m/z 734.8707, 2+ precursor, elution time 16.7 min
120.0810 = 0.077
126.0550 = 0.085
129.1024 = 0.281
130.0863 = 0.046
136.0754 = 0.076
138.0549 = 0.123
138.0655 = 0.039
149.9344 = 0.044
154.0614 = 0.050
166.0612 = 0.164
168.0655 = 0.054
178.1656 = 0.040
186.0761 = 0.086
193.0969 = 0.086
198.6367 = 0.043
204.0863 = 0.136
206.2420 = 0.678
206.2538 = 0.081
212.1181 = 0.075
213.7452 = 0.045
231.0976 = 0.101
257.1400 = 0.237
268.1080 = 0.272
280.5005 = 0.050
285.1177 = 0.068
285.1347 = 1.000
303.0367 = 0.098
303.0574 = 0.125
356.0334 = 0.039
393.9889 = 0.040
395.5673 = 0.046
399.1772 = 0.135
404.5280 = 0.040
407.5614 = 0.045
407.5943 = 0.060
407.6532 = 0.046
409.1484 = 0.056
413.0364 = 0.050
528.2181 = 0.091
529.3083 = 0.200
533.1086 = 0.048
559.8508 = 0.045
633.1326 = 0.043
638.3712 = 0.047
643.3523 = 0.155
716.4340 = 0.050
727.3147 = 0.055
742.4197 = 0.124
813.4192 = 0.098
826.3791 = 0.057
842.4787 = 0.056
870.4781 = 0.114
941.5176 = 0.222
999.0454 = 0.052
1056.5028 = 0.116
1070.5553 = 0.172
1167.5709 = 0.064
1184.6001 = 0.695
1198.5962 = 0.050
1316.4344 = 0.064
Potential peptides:
- FHNEAQVNPERK (prob. 0.99)
Calculated mass: 1467.7219 Da
Cleavages seen: 7 of 11
Source protein: T-complex protein 1 subunit alpha (TCP1, P17987)
Position in protein: 470-481
Measured neutral mass: 1467.727 Da
Explained peaks: 529.3083 = y4 | 643.3523 = y5 | 742.4197 = y6 | 870.4781 = y7 | 941.5176 = y8 | 1070.5553 = y9 | 1184.6001 = y10 | 285.1347 = b2 | 399.1772 = b3 | 528.2181 = b4 | 727.3147 = b6 | 826.3791 = b7 | 129.1024 = y1-H2O | 130.0863 = y1-NH3 | 1167.5709 = y10-NH3 | 257.1400 = a2 | 120.0810 = F immonium

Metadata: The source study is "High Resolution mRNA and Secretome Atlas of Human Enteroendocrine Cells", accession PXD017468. Sample: Homo sapiens. Recorded for this sample: material: organoid conditioned medium; treatment: forskolin; dose: 10 µM; time: 24 h secretion after 5 days differentiation; extract: 10 kDa filtrate, endogenous peptides. Enzyme: trypsin. Fragmentation by HCD; spectra measured on Q Exactive HF.